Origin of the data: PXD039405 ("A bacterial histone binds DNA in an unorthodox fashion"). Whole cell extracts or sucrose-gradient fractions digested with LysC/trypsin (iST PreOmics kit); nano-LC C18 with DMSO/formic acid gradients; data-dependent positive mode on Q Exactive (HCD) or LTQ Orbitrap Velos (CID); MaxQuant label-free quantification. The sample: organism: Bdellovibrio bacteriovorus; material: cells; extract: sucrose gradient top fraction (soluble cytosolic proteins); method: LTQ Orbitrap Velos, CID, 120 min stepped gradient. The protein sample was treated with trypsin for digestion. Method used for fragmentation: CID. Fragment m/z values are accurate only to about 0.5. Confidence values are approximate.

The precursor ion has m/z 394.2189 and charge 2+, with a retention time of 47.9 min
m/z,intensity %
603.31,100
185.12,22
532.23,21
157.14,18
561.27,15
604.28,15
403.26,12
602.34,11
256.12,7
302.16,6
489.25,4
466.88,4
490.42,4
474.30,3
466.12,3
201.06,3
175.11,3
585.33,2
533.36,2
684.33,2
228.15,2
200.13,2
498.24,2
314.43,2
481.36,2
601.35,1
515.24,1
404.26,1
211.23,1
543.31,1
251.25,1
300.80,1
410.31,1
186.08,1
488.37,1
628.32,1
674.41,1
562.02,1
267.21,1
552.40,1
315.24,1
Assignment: ALAEIDR (confidence 98%)
Modified residues: none
Theoretical neutral mass: 786.4236 Da
Precursor mass error: -0.4 ppm
Backbone bonds with an ion: 4 of 6
Source protein: Uncharacterized protein (Bd1909, Q6MLU5)
Position in protein: 82-88
Taxon: Bdellovibrio bacteriovorus
Measured neutral mass: 786.423 Da
Residues whose order the peaks leave open: A1-L2, I5-D6
Peak assignments: 157.14 a2 or y1-H2O, 175.11 y1, 185.12 b2, 256.12 b3, 302.16 y5^2, 403.26 y3, 404.26 y3 13C, 532.23 y4, 533.36 y4 13C, 603.31 y5, 604.28 y5 13C